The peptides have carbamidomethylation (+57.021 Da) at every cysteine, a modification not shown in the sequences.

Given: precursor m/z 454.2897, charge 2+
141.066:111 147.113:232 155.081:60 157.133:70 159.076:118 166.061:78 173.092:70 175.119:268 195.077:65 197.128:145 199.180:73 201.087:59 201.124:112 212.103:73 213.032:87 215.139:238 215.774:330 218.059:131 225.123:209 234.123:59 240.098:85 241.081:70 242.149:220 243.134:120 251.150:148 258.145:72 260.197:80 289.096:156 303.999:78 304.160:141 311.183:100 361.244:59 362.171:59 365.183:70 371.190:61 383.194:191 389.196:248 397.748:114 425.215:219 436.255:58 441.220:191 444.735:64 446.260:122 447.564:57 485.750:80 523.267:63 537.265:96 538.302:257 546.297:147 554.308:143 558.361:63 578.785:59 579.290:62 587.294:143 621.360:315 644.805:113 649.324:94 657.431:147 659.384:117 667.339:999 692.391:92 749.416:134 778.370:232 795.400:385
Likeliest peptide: IHVVLAQK - probable
Mods: none; Share of listed intensity explained: 9%; Bond coverage: 4 of 7; Protein: Mini-chromosome maintenance complex-binding protein (MCMBP, A5PJM5); Taxon: Bos taurus; Measured neutral mass: 906.565 Da
Fragment ions:
147.113,y1
251.150,b2
657.431,y6
397.748,y7²⁺
258.145,y2-NH3
558.361,y5
Likely interfering peptide: CGAPYTLK/2 at m/z 455.23, with b2 218.059, y2 260.197, b3 289.096, y3 361.244, y5 621.360, y7 749.416

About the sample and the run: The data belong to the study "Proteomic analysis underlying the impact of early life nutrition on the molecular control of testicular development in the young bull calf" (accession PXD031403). organism=Bos taurus. Sample details: material: testes parenchyma. Digestion of the proteins employed trypsin. MS2 spectra: HCD, acquired on Q Exactive.